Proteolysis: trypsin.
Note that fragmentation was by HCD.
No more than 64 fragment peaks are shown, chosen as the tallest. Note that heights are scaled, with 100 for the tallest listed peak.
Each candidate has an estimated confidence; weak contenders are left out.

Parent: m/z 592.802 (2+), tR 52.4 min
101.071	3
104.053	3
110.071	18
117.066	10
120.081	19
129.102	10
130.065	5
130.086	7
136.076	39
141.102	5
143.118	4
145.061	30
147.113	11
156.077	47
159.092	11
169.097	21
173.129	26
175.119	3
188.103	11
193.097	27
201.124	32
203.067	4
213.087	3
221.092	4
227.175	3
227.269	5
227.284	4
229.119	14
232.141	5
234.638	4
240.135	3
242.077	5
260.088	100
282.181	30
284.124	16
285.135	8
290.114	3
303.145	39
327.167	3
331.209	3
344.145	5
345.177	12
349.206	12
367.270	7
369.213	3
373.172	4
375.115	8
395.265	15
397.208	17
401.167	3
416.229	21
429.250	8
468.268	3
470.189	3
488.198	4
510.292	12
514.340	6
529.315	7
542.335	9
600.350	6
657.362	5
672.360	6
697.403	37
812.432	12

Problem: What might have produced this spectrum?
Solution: SGDIDPAIIFH (confidence 0.99)

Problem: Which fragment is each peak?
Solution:
* 110.071 = Imm-H
* 117.066 = a2
* 120.081 = Imm-F
* 141.102 = internal PA-CO
* 145.061 = b2
* 156.077 = y1
* 169.097 = internal PA
* 201.124 = internal DI-CO
* 213.087 = internal DP
* 227.175 = internal II
* 229.119 = internal DI
* 242.077 = b3-H2O
* 260.088 = b3
* 282.181 = internal PAI
* 284.124 = internal DPA
* 285.135 = y2-H2O
* 303.145 = y2
* 344.145 = internal DID
* 345.177 = a4
* 349.206 = y6^2+
* 373.172 = b4
* 395.265 = internal PAII
* 397.208 = internal IDPA
* 401.167 = internal GDID
* 416.229 = y3
* 470.189 = b5-H2O
* 488.198 = b5
* 529.315 = y4
* 542.335 = internal PAIIF
* 600.350 = y5
* 697.403 = y6
* 812.432 = y7

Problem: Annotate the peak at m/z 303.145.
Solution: That peak, m/z 303.145, is y2: the last 2 residues (FH), charge 1+.

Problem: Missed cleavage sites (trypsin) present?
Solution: No missed cleavages.

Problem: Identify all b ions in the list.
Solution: b2, b3, b4 and b5.